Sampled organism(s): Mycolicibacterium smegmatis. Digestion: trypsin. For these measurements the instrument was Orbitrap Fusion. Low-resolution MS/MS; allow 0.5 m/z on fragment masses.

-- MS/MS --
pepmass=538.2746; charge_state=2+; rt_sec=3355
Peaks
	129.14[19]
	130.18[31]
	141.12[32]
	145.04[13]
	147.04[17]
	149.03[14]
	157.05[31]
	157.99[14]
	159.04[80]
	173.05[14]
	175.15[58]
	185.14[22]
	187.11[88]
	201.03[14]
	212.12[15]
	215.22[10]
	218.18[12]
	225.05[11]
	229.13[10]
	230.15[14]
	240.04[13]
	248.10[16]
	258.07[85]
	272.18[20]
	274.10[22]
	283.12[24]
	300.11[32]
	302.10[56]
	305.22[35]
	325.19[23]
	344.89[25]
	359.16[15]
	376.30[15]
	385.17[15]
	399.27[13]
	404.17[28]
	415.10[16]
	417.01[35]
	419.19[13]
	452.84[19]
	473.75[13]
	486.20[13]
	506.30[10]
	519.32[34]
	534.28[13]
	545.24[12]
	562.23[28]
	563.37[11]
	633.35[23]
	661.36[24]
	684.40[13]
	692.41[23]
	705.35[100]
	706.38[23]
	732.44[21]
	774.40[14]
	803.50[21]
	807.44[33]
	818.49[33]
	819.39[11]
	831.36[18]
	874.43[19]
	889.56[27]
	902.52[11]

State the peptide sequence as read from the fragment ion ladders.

The precursor at m/z 538.2746, charge 2+, has a neutral mass of 1074.535 Da.

Start at 19.018 (water plus a proton) and follow the y series from the C-terminus:
y1 147.04: +128.02 = K/Q
y2 218.18: +71.14 = A
y3 305.22: +87.04 = S
y4 404.17: +98.95 = V
y5 519.32: +115.15 = D
y6 705.35: +186.03 = W
y7 818.49: +113.14 = L/I
y8 889.56: +71.07 = A
The gap from the last y ion to the whole peptide (MH+) is 185.98, which corresponds to tentatively W, or A + D, or E + G, or S + V, order unknown

b ions: N-terminus first, starting mass one proton (1.007):
b? 187.11: +186.10 = tentatively W, or A + D, or E + G, or S + V, order unknown
b? 258.07: +70.96 = A

So far the sequence reads <186.10>ALWDVSA(K/Q), with masses in place of the unread parts. L is written for L/I.

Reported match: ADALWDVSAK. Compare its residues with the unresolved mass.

AD accounts for the 186.10 gap (calc. 186.064).
Total: 1074.535 Da calculated, 1074.535 Da from the precursor.

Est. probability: 0.99
Ions assigned: 147.04 [y1], 218.18 [y2], 305.22 [y3], 404.17 [y4], 519.32 [y5], 705.35 [y6], 818.49 [y7], 889.56 [y8], 187.11 [b2], 258.07 [b3], 129.14 [y1-H2O], 240.04 [b3-H2O], 230.15 [a3], 706.38 [y6 13C], 819.39 [y7 13C]